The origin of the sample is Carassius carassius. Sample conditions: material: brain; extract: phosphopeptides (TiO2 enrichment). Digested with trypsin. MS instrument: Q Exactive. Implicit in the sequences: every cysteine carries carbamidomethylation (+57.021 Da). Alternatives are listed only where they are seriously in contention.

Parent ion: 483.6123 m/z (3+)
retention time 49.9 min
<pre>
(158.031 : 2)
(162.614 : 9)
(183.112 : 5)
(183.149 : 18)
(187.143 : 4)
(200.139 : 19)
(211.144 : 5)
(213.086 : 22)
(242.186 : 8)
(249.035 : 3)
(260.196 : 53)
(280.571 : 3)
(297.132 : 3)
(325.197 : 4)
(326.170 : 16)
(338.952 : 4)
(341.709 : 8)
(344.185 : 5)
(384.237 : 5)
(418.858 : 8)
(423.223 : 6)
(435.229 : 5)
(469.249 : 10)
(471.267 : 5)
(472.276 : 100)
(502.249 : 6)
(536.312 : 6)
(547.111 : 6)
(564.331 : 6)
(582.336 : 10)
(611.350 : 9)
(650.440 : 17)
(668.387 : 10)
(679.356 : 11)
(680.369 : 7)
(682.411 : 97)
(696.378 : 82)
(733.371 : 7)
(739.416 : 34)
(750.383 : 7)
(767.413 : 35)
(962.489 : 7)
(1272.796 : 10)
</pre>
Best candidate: NIRPTNAPLPDLK - 99%
Monoisotopic mass: 1447.8147 Da; Error: +0.2 ppm; Share of listed intensity explained: 81%; Bond coverage: 7 of 12; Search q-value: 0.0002; Source protein: Microtubule-associated protein (LOC113116631, A0A6P6R6I7); Location: 873-885; Measured neutral mass: 1447.815 Da
Peaks accounted for:
<pre>
(158.031 : 2) [?]
(162.614 : 9) [?]
(183.112 : 5) [?]
(183.149 : 18) [PL-CO internal]
(187.143 : 4) [?]
(200.139 : 19) [a2]
(211.144 : 5) [PL internal]
(213.086 : 22) [PD internal]
(242.186 : 8) [y2-H2O]
(249.035 : 3) [?]
(260.196 : 53) [y2]
(280.571 : 3) [?]
(297.132 : 3) [?]
(325.197 : 4) [?]
(326.170 : 16) [LPD internal]
(338.952 : 4) [?]
(341.709 : 8) [y6^2+]
(344.185 : 5) [?]
(384.237 : 5) [b3]
(418.858 : 8) [?]
(423.223 : 6) [PLPD internal]
(435.229 : 5) [?]
(469.249 : 10) [RPTN internal]
(471.267 : 5) [?]
(472.276 : 100) [y4]
(502.249 : 6) [?]
(536.312 : 6) [?]
(547.111 : 6) [?]
(564.331 : 6) [?]
(582.336 : 10) [b5]
(611.350 : 9) [y11^2+]
(650.440 : 17) [?]
(668.387 : 10) [a6]
(679.356 : 11) [b6-NH3]
(680.369 : 7) [?]
(682.411 : 97) [y6]
(696.378 : 82) [b6]
(733.371 : 7) [?]
(739.416 : 34) [a7]
(750.383 : 7) [b7-NH3]
(767.413 : 35) [b7]
(962.489 : 7) [?]
(1272.796 : 10) [?]
</pre>